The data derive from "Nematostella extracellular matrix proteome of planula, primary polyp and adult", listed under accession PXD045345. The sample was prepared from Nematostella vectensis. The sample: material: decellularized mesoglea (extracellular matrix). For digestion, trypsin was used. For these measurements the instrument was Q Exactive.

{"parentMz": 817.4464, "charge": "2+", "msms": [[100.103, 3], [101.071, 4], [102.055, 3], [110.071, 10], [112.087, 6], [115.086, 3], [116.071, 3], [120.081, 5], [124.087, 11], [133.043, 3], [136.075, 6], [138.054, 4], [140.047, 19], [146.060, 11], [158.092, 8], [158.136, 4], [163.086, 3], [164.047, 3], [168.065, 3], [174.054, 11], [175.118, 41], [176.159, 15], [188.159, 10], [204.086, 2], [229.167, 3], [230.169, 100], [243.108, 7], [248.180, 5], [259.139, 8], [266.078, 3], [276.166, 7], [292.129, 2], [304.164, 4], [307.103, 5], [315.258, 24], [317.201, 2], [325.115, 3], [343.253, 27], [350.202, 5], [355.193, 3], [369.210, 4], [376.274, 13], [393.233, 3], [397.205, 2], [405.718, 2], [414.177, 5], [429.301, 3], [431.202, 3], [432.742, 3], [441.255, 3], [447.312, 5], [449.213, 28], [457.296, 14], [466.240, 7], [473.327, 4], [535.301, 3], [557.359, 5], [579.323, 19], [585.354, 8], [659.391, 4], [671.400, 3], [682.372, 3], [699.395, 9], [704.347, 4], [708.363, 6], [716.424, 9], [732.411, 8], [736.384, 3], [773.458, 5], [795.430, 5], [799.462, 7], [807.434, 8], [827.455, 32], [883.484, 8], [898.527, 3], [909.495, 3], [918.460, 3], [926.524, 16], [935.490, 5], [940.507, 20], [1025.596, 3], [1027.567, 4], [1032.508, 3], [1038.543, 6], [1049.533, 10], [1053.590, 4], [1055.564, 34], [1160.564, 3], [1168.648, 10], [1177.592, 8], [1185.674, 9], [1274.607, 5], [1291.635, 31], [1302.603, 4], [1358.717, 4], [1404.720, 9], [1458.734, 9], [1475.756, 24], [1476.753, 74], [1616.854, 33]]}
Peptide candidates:
#1 [+229.1629]-LNQNQVEIW[+3.9949]TR | 90%
Modified residues: a TMT 6/10/11-plex tag on the N-terminus and oxidation to kynurenine on W9
Molecular formula: C68[13C]4H117N20[15N]O22
Theoretical neutral mass: 1632.8787 Da
Bond coverage: 10 of 10
Species: Nematostella vectensis
Assigned peaks: immonium Q = 101.07, immonium E = 102.06, immonium R-NH3 = 112.09, y_1-NH3 = 158.09, y_1 = 175.12, tag ion = 230.17, int NQ = 243.11, y_2-NH3 = 259.14, y_2 = 276.17, int W[+3.9949]T = 292.13, int IW[+3.9949] = 304.16, a_1 = 315.26, b_1 = 343.25, a_2 = 429.30, y_3-NH3 = 449.21, b_2 = 457.30, y_3 = 466.24, a_3 = 557.36, y_4 = 579.32, b_3 = 585.35, a_4 = 671.40, b_4-NH3 = 682.37, b_4 = 699.40, y_5 = 708.36, a_5 = 799.46, y_6 = 807.43, b_5 = 827.46, a_6 = 898.53, b_6-NH3 = 909.50, y_7-NH3 = 918.46, b_6 = 926.52, y_7 = 935.49, a_7 = 1027.57, y_8-NH3 = 1032.51, b_7-NH3 = 1038.54, y_8 = 1049.53, b_7 = 1055.56, y_9-NH3 = 1160.56, b_8 = 1168.65, y_9 = 1177.59, y_10-NH3 = 1274.61, y_10 = 1291.64, b_9 = 1358.72